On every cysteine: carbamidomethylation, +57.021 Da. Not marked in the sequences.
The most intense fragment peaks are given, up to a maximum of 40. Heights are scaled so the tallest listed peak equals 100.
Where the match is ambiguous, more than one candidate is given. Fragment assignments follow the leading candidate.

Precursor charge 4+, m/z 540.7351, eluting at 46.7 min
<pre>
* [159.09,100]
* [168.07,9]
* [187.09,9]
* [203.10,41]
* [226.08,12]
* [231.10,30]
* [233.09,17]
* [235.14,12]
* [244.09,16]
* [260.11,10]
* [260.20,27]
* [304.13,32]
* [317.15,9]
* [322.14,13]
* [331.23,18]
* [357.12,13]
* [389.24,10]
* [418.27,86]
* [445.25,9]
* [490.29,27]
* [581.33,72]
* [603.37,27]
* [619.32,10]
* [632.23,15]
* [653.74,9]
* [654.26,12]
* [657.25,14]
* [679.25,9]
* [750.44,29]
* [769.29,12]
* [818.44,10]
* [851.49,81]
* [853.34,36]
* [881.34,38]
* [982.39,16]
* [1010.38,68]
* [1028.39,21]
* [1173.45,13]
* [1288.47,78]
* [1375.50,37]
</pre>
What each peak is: 260.20 is y2 +IK | 331.23 is y3 +A | 418.27 is y4 +S | 581.33 is y5 +Y | 244.09 is b2 +EN | 1028.39 is b8 | 653.74 is b10(2+) +YD | 226.08 is b2-18 | 357.12 is b3-18 | 657.25 is b5-18 | 881.34 is b7-18 | 1010.38 is b8-18 | 1173.45 is b9-18 | 1288.47 is b10-18 | 1375.50 is b11-18 | 304.13 is internal YSA-18 | 322.14 is internal YSA | 159.09 is imm(W)
Peptide: ENMYHSHEYDSWYSAIK - fairly confident
Elemental formula: C97H130N24O31S; Calculated mass: 2158.9055 Da; Intensity explained: 60%; Backbone bonds with an ion: 7 of 16; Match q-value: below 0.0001; Residues whose order the peaks leave open: E1-N2, M3-E8, Y9-D10, S11-W12, I16-K17
Probable second peptide in the scan: TETFITLEK (2+), giving 231.10 is b2 | 389.24 is y3 | 490.29 is y4 | 603.37 is y5 | 750.44 is y6 | 851.49 is y7

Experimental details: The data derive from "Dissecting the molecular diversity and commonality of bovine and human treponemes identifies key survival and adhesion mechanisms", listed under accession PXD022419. Sample conditions: organism: Treponema phagedenis; material: cell pellet. Proteolysis: trypsin. Acquisition instrument: Q Exactive.